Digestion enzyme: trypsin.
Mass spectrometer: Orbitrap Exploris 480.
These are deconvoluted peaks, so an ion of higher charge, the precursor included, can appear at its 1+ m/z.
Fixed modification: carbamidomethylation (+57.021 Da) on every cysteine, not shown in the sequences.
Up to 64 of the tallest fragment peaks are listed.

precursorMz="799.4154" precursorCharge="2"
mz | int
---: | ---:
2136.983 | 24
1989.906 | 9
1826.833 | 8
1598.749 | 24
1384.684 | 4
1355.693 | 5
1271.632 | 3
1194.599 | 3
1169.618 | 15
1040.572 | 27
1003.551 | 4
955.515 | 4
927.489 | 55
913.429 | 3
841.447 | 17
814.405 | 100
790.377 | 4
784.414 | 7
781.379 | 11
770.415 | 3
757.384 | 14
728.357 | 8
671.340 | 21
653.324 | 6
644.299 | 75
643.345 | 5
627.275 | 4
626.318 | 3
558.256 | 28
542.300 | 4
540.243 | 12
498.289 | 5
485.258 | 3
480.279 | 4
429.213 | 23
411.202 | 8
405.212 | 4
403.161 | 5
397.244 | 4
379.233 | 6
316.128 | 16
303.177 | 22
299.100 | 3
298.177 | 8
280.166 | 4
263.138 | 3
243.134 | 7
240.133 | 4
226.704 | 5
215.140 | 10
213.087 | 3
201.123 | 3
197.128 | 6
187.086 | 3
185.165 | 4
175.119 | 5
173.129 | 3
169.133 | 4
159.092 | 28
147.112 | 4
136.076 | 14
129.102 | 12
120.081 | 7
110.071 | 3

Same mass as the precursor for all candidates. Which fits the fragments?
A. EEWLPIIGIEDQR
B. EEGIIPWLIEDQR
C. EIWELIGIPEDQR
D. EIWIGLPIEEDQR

EIWELIGIPEDQR, choice C. Series b and y, matched ions: 4 for A, 3 for B, 14 for C and 7 for D.

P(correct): 0.99
Annotation: y1 175.119 | y2 303.177 | y5 644.299 | y6 757.384 | y7 814.405 | y8 927.489 | y9 1040.572 | y10 1169.618 | y11 1355.693 | b2 243.134 | b3 429.213 | b4 558.256 | b5 671.340 | b7 841.447 | y5-NH3 627.275 | b3-H2O 411.202 | b4-H2O 540.243 | b5-H2O 653.324 | a2 215.140 | a5 643.345 | internal-WE 316.128 | internal-IWEL 542.300 | W immonium 159.092